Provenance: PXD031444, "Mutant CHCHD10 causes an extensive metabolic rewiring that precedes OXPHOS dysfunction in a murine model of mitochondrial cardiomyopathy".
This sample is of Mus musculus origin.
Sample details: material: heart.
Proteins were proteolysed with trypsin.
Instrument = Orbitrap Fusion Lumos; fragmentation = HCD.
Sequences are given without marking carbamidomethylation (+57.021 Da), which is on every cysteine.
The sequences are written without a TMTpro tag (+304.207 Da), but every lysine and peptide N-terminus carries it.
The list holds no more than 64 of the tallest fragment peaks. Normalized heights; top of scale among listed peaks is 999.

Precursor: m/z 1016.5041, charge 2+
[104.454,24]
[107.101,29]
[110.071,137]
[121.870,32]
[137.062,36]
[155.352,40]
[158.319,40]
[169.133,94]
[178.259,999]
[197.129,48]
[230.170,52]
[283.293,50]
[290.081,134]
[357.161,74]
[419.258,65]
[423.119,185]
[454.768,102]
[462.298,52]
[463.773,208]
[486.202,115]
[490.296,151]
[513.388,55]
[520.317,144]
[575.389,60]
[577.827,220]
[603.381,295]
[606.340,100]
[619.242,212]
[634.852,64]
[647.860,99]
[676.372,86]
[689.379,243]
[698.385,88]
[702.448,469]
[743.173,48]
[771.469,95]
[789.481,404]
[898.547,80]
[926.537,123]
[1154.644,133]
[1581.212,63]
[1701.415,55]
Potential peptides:
1) NALVSHLDGTTPVCED: almost certain
Molecular formula: C79[13C]7H139N21[15N]2O31S
Explained intensity: 59%
Protein's organism: Mus musculus
Residues the ladder does not order: L7-D8, P12-V13, C14-D16
Ion assignments: y3 = 423.119, y5 = 619.242, b1 = 419.258, b2 = 490.296, b3 = 603.381, b4 = 702.448, b5 = 789.481, b6 = 926.537, b8 = 1154.644, b8²⁺ = 577.827, b9²⁺ = 606.340, b5-H2O = 771.469, b10-H2O²⁺ = 647.860, b11-H2O²⁺ = 698.385, a2 = 462.298, a3 = 575.389, a6 = 898.547, internal PV-CO = 169.133, internal PV = 197.129, internal CE = 290.081, internal PVC = 357.161, internal PVCE = 486.202, Imm-H = 110.071